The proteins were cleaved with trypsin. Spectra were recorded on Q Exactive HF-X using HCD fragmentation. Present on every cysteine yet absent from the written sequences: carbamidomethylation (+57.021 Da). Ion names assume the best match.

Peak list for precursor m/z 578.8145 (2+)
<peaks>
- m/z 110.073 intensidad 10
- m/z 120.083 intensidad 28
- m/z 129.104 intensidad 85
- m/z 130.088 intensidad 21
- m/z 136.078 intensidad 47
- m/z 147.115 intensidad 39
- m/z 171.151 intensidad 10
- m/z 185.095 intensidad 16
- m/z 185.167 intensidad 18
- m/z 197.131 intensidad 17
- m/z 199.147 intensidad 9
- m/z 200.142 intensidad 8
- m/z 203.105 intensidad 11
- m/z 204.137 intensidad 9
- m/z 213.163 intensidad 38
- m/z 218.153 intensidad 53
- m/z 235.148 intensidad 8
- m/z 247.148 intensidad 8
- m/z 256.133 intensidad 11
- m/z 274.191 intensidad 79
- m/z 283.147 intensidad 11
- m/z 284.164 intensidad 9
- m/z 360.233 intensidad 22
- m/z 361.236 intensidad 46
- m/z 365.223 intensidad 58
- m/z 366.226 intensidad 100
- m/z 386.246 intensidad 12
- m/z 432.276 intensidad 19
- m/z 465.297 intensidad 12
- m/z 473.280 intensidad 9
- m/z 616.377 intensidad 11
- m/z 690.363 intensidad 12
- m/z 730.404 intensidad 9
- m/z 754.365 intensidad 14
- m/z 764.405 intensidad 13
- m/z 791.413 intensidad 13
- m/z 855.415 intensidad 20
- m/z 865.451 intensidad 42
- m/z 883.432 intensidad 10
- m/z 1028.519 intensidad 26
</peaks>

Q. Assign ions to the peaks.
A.
274.191,y2
764.405,y6
865.451,y7
1028.519,y8
883.432,b7
365.223,a3
120.083,immonium F
136.078,immonium Y

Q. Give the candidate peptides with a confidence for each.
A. KYTFEVDVR (prob. 0.99)

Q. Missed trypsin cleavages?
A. Cleavage did not occur after K1; the total is 1.

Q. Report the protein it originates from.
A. Large ribosomal subunit protein uL23 (rplW, A0A2R7ZU71, Carnobacterium divergens), residues 24 to 32 (other genes whose proteins hold it: 1).

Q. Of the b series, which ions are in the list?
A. b7.